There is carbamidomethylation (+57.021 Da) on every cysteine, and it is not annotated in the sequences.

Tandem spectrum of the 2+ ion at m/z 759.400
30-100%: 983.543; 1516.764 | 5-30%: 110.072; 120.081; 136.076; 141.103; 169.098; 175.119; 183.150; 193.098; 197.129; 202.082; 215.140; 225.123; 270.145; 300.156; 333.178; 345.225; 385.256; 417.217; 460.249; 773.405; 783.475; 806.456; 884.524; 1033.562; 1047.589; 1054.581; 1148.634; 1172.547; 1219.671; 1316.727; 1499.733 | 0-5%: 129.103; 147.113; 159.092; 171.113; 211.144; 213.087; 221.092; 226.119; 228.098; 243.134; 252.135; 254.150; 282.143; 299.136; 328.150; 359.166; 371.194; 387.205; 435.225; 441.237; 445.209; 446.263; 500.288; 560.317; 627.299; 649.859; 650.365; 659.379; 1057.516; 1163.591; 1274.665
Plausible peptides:
  SNPATYTGLLDPIR (high, 99%)
Chemical formula: C67H108N18O22
Calculated mass: 1516.7886 Da
Matched intensity: 29%
Bond coverage: 9 of 13
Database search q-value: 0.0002
Protein: UvrABC system protein A (uvrA2, A0ABY3Z1G7)
Position in protein: 558-571
Protein's organism: Streptomyces rimosus
Ion assignments: y1+ at 175.12, y3+ at 385.26, y4+ at 500.29, y7+ at 783.48, y8+ at 884.52, y9+ at 1047.59, y10+ at 1148.63, y11+ at 1219.67, y12+ at 1316.73, b2+ at 202.08, b3+ at 299.14, y12-H2O++ at 649.86, int PAT-H2O at 252.14, int PAT at 270.15, int YTGL at 435.23, imm(Y) at 136.08, y12-H2O++ isotope at 650.37

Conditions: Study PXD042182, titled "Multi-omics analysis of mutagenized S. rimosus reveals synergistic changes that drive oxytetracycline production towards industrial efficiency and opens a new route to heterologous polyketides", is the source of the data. Sample species: Streptomyces rimosus subsp. rimosus. Experimental condition: material: cells. Proteolytic enzyme: trypsin. Analysis was carried out on Q Exactive HF. These are deconvoluted peaks, so an ion of higher charge, the precursor included, can appear at its 1+ m/z.